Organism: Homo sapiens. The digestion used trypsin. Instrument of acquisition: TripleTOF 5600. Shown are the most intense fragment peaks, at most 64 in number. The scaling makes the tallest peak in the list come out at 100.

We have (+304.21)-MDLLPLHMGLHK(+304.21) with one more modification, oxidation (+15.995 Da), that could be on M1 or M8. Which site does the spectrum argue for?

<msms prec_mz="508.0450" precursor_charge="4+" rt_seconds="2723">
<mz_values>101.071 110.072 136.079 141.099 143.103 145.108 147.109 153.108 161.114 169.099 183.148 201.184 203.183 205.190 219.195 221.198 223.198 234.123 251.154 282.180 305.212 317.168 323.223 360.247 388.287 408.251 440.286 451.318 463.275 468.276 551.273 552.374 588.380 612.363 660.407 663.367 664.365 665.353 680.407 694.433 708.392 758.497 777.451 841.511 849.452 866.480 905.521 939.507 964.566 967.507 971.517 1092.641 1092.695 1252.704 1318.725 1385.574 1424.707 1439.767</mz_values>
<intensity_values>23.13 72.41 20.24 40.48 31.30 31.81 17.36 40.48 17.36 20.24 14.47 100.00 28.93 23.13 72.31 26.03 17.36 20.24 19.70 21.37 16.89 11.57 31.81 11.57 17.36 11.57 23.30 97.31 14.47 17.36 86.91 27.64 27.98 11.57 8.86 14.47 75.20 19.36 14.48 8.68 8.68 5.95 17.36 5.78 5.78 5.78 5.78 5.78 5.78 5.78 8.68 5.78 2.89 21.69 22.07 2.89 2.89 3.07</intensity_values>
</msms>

The observation of b2 at 551.273, b3 at 664.365 and y8 at 1252.704 is consistent with M8 and inconsistent with M1. The modification sits at M8, so the peptide is (+304.21)-MDLLPLHM(+15.99)GLHK(+304.21).

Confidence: high, 99%
Ion assignments: 110.07 (imm. H), 305.21 (whole tag), 451.32 (y1), 551.27 (b2), 588.38 (y2), 664.37 (b3), 777.45 (b4), 905.52 (y5), 1252.70 (y8)